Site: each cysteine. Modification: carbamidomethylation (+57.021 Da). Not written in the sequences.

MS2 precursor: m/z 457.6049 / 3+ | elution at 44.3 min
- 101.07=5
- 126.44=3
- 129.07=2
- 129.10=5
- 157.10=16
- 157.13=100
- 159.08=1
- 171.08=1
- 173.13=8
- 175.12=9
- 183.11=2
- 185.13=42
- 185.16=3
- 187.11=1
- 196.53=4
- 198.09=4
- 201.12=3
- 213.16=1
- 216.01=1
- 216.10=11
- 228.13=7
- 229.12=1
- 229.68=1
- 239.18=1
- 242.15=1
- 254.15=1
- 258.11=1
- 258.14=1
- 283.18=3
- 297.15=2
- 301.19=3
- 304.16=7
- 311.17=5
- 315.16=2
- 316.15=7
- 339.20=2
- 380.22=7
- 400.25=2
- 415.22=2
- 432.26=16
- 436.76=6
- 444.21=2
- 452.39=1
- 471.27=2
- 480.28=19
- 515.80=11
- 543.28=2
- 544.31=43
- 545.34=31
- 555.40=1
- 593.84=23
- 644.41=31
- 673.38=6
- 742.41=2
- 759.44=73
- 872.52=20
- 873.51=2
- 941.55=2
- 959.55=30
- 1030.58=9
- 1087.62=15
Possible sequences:
#1 AIVGASLDVIKER | 99%
Modified residues: none | Chemical formula: C60H107N17O19 | Calculated monoisotopic mass: 1369.7929 Da | Intensity explained: 90% | Cleavages seen: 11 of 12 | From protein: Large ribosomal subunit protein eL24-related N-terminal domain-containing protein (SMACR_02879, A0A8S8ZWC4) | Stretches of unproven order: A1-I2
Fragment matches: internal-GA-28 = 101.07; internal-GA = 129.07; internal-VG-28 = 129.10; internal-VG = 157.10; a(2) = 157.13; internal-AS = 159.08; internal-SL-28 = 173.13; y(1) = 175.12; internal-SL-18 = 183.11; b(2) = 185.13; internal-IV-28 = 185.16; internal-GAS-18 = 198.09; internal-SL = 201.12; internal-IV = 213.16; internal-GAS = 216.10; internal-VGA = 228.13; internal-LD = 229.12; y(2) = 304.16; internal-SLD = 316.15; y(6)^2 = 380.22; y(3) = 432.26; y(7)^2 = 436.76; y(8)-18^2 = 471.27; y(8)^2 = 480.28; y(9)^2 = 515.80; y(10)^2 = 544.31; y(4) = 545.34; y(11)^2 = 593.84; y(5) = 644.41; y(6)-17 = 742.41; y(6) = 759.44; y(7) = 872.52; y(8)-18 = 941.55; y(8) = 959.55; y(10) = 1087.62

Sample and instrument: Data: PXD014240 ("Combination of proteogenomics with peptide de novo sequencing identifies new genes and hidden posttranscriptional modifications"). The specimen is from Sordaria macrospora. Digestion of the proteins employed trypsin.